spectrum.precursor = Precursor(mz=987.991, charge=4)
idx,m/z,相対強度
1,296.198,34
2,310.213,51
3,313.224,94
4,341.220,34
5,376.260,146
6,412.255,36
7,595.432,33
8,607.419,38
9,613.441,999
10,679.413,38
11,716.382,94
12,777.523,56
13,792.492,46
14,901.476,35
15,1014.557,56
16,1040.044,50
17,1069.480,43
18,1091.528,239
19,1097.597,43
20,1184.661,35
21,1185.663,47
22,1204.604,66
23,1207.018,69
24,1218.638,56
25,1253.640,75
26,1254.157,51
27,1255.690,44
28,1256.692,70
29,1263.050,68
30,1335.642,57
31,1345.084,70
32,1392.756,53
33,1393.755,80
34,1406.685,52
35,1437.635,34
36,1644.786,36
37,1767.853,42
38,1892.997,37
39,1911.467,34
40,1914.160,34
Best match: NAPVLLALLGIWYINC(+57.02)FGC(+57.02)ETHAMLPYDQYLHR 90%
Bonds covered: 11 of 32
Protein match: Glucose-6-phosphate isomerase (GPI, P06744)
Species: Homo sapiens
Neutral mass: 3947.935 Da
Order taken from the database: N1-A7, L9-I11, W12-Y13, I14-C16, F17-E20, T21-H22, P26-D28, Q29-R33
Annotated peaks: 310.213 [int PVL] | 607.419 [int PVLLAL] | 679.413 [b7] | 716.382 [y5] | 792.492 [b8] | 1069.480 [y17²⁺] | 1091.528 [y8] | 1204.604 [y9] | 1263.050 [y20²⁺] | 1335.642 [y10] | 1406.685 [y11] | 1437.635 [y22²⁺] | 1644.786 [y13]
Apparently also in the isolation window: IGGILANELSVDEAALHAAVIAINEAIDR, charge 3, m/z 986.87; its peaks: 341.220 [b4] | 901.476 [y8] | 1014.557 [y9] | 1184.661 [y11] | 1255.690 [y12] | 1392.756 [y13]

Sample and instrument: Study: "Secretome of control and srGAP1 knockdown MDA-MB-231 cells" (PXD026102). Origin (species): Homo sapiens. Proteins were subjected to digestion with trypsin. Run on Q Exactive HF.